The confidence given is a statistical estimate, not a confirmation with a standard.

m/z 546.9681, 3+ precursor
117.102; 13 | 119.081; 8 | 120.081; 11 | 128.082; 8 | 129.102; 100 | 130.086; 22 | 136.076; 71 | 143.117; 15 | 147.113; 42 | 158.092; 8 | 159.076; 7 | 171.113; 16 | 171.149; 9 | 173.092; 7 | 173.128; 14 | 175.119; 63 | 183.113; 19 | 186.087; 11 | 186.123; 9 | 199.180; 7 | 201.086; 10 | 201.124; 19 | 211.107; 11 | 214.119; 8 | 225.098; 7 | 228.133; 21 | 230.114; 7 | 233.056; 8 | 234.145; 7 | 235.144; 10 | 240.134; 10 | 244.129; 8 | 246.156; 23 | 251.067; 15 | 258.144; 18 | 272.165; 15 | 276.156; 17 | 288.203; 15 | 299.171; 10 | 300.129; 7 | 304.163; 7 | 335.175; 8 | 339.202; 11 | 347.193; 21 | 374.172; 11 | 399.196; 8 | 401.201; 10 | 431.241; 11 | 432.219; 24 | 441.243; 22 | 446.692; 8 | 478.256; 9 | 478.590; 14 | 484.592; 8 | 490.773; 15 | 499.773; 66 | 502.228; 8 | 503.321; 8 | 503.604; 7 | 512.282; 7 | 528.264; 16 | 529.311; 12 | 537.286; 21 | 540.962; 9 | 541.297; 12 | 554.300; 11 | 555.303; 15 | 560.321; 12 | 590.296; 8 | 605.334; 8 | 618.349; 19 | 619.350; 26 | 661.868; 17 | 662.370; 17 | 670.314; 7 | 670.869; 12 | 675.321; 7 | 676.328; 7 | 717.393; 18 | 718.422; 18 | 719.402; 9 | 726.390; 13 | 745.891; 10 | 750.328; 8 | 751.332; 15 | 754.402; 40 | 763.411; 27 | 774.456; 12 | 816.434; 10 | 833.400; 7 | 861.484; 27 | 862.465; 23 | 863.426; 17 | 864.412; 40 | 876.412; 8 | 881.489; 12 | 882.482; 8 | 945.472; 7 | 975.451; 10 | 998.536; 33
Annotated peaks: none made
Rank 1: no reliable match

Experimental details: Digested with trypsin. These are HCD spectra acquired on Orbitrap Fusion.